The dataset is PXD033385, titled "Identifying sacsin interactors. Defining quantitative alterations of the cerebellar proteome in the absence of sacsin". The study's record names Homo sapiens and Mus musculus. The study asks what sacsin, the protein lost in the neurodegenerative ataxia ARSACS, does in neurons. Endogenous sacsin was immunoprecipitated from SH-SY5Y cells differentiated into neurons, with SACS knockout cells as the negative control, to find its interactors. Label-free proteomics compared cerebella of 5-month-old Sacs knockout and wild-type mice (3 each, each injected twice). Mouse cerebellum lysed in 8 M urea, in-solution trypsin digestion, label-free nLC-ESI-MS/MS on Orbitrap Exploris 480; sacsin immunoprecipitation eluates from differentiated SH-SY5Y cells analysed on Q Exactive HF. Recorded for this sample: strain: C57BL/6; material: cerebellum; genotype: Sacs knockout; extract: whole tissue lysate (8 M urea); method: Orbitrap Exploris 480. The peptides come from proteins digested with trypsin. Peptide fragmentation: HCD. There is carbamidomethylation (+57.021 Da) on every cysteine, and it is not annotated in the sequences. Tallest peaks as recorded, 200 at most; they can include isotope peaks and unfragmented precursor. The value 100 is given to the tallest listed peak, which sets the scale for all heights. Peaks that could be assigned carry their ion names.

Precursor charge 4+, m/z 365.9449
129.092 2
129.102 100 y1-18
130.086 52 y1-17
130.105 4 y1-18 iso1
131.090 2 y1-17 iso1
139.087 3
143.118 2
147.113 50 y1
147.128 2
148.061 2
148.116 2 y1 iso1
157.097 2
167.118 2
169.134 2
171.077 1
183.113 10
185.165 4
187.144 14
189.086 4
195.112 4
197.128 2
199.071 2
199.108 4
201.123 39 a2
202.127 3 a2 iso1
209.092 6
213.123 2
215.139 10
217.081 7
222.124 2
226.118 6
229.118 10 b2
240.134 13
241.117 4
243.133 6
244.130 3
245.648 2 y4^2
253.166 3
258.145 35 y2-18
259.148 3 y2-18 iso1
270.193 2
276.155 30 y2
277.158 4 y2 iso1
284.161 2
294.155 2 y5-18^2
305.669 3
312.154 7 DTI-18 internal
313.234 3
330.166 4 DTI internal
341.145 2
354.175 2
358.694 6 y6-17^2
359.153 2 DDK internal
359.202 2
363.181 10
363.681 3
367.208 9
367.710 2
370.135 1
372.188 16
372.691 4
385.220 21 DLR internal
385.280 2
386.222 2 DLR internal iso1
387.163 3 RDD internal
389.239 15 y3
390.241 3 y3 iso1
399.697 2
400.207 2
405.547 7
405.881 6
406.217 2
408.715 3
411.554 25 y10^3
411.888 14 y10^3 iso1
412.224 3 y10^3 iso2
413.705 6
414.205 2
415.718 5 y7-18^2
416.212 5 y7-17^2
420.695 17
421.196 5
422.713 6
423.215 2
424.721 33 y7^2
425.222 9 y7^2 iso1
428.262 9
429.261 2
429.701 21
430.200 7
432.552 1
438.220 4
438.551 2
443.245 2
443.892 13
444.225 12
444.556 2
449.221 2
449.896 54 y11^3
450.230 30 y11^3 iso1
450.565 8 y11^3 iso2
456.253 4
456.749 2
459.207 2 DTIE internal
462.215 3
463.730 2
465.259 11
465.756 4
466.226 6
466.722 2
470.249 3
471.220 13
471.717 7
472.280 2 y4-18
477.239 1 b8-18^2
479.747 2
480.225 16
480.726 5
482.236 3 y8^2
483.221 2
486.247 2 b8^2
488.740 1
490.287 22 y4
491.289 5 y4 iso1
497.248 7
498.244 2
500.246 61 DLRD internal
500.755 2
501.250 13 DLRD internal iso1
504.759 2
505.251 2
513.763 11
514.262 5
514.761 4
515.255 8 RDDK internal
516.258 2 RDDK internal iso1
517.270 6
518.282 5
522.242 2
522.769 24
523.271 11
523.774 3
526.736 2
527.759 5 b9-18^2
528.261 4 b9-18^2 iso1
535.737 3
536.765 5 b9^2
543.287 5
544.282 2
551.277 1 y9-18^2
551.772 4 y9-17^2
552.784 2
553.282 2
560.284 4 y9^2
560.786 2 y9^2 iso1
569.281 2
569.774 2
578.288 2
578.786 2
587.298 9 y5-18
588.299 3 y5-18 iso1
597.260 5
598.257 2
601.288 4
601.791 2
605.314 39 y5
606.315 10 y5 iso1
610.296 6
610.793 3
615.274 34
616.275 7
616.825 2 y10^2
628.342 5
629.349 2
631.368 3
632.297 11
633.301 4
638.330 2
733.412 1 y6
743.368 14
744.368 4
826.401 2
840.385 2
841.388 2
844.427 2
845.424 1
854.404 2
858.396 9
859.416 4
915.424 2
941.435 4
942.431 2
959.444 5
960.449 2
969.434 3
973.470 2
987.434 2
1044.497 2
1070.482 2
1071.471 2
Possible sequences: {"LDLRDDKDTIEK": "99%"}
Mass error: -0.9 ppm
Bond coverage: 11 of 11
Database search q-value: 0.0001
Precursor neutral mass: 1459.750 Da